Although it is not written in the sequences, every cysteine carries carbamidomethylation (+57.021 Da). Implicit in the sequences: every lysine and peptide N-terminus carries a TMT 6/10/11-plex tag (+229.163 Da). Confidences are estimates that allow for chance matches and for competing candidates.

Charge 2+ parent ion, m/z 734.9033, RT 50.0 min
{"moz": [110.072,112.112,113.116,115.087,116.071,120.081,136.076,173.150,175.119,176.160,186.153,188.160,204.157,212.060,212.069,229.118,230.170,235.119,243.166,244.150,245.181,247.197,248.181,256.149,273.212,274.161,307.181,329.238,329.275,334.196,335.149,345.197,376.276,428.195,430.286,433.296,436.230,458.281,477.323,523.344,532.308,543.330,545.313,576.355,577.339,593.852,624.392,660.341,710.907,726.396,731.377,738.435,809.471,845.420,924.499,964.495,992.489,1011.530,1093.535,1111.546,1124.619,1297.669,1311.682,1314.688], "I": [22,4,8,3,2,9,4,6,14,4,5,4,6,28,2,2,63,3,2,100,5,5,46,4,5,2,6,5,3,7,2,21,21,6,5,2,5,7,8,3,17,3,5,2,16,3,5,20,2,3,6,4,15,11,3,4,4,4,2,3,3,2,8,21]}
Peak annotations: [(376.276, "y1"), (477.323, "y2"), (624.392, "y3"), (738.435, "y4"), (809.471, "y5"), (924.499, "y6"), (1011.530, "y7"), (1124.619, "y8"), (345.197, "b1"), (458.281, "b2"), (545.313, "b3"), (660.341, "b4"), (731.377, "b5"), (845.420, "b6"), (992.489, "b7"), (1093.535, "b8"), (430.286, "a2"), (964.495, "a7"), (726.396, "prec-NH3^2+"), (120.081, "immonium F"), (230.170, "tag ion")]
Plausible peptides:
1. DLSDANFTK, 99%
Mass error: -3.7 ppm
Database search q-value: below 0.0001
Protein match: Pentapeptide repeat (Synpcc7942_0313, Q31RH4)
Residues: 54-62
Protein's organism: Synechococcus elongatus

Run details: The sample is from Synechococcus elongatus PCC 7942 = FACHB-805. Conditions of this sample: strain: PCC 7942; method: TMT labelling, nanoLC-MS/MS Q Exactive HF-X, HCD DDA; mixed conditions: uninduced, 2 h induced, 4 h induced degron system (3 replicates each). Protease: trypsin.